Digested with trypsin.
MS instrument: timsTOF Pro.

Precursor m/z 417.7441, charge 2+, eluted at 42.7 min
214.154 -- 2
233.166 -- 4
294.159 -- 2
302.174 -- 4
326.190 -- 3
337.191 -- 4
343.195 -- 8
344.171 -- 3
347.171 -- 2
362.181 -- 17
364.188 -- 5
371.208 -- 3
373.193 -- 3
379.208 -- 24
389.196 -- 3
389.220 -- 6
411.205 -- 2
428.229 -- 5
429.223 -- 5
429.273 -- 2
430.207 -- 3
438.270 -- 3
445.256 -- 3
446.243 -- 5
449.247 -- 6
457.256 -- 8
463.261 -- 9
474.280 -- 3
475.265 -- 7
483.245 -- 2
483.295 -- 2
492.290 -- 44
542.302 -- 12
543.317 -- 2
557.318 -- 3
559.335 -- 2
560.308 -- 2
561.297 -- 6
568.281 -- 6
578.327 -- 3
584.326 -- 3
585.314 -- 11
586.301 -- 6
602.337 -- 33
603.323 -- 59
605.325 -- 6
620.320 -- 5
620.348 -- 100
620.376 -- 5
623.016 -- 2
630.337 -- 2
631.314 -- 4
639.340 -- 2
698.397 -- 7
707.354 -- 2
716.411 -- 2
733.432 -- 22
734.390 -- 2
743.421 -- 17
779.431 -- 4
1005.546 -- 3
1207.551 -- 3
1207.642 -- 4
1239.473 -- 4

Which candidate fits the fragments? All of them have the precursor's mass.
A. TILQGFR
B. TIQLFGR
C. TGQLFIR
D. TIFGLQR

Choice B (TIQLFGR).

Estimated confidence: 0.98
Peak labels:
379.21  y3
492.29  y4
620.35  y5
733.43  y6
343.20  b3
362.18  y3-NH3
474.28  y4-H2O
475.27  y4-NH3
603.32  y5-NH3
716.41  y6-NH3
438.27  b4-H2O